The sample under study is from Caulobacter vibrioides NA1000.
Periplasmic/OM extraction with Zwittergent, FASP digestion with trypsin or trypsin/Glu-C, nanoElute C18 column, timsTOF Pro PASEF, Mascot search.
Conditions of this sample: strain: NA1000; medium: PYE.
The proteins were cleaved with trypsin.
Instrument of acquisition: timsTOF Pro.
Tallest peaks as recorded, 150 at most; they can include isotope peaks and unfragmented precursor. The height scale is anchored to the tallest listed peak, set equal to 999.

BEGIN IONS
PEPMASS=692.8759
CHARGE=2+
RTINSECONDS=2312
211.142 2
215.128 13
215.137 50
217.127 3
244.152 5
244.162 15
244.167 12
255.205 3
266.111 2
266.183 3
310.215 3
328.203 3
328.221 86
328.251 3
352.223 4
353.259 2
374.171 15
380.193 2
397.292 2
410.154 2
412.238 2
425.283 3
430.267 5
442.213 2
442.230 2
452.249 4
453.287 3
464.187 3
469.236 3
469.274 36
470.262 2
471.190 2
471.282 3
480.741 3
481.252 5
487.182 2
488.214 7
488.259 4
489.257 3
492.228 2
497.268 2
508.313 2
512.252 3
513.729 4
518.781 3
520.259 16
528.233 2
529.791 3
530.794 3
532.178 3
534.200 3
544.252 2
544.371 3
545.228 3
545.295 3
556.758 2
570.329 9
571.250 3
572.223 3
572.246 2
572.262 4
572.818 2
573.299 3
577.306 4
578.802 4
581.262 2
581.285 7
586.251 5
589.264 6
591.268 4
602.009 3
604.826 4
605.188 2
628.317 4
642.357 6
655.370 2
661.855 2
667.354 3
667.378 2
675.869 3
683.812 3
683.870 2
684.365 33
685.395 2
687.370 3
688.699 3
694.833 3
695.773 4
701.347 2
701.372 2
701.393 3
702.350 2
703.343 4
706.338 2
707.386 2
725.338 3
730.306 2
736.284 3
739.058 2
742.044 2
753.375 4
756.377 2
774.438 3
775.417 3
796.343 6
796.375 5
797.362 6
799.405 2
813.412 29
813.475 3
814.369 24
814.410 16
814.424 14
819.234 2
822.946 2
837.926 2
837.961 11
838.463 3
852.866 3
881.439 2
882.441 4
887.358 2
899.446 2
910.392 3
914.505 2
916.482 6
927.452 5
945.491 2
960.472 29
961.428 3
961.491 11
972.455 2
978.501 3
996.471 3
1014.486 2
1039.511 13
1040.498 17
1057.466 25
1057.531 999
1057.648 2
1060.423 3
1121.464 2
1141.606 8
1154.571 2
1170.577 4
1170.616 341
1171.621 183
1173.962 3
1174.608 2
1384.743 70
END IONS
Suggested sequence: TLLPFENTPQPK - 99%
Modifications: none
Calculated monoisotopic mass: 1383.7398 Da
Precursor mass error: -1.9 ppm
From protein: Aminopeptidase N (CCNA_03680, A0A0H3CCT8)
Residues: 612-623
Organism: Caulobacter vibrioides
Observed mass: 1383.737 Da
Fragment ions: 211.142 internal-LP; 215.137 b2; 244.167 y2; 310.215 b3-H2O; 328.221 b3; 374.171 internal-PFE; 452.249 y4-NH3; 469.274 y4; 480.741 y8++; 488.214 internal-PFEN; 520.259 y9-H2O++; 570.329 y5; 577.306 y10-NH3++; 589.264 internal-PFENT; 642.357 y11++; 683.870 parent-H2O++; 684.365 y6; 701.393 b6; 796.375 y7-NH3; 813.412 y7; 814.410 y7 isotope; 899.446 b8-NH3; 916.482 b8; 960.472 y8; 1039.511 y9-H2O; 1040.498 y9-NH3; 1057.531 y9; 1141.606 b10; 1170.616 y10; 1171.621 y10 isotope; 1384.743 parent